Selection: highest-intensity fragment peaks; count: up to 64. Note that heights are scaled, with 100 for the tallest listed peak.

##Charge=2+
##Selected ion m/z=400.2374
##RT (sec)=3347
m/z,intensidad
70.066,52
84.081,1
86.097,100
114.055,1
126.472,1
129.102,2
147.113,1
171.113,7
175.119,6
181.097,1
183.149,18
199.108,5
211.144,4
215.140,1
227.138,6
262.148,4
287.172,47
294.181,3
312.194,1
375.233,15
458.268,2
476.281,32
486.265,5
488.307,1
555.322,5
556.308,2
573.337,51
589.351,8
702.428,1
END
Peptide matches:
* [+42.0106]-ALPTLSR (leaning, 80%)
* [+42.0106]-ALPTISR (doubtful, 15%)
These differ only by I and L, which have the same mass.
Precursor neutral mass: 798.460 Da
Assigned peaks (first sequence):
- 70.066: imm(P)
- 86.097: imm(L/I)
- 114.055: b1
- 171.113: int(PT-CO)
- 175.119: y1
- 181.097: int(PT-H2O)
- 183.149: int(LP-CO)
- 199.108: int(PT)
- 211.144: int(LP)
- 215.140: int(TL)
- 227.138: b2
- 262.148: y2
- 287.172: y5 2+
- 294.181: int(LPT-H2O)
- 312.194: int(LPT)
- 375.233: y3
- 458.268: y4-H2O
- 476.281: y4
- 555.322: y5-H2O
- 556.308: y5-NH3
- 573.337: y5

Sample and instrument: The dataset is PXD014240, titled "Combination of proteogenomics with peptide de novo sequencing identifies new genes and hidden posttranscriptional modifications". Sample: Sordaria macrospora. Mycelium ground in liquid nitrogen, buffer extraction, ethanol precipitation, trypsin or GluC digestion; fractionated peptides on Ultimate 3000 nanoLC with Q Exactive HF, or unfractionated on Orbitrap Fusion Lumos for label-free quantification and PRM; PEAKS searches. Recorded for this sample: strain: R19027 (wild type); genotype: wild type; genome: PRJNA391581; material: mycelium; time: 7 days; medium: BMM liquid medium; method: trypsin digestion, pH 8. Proteins were digested with trypsin.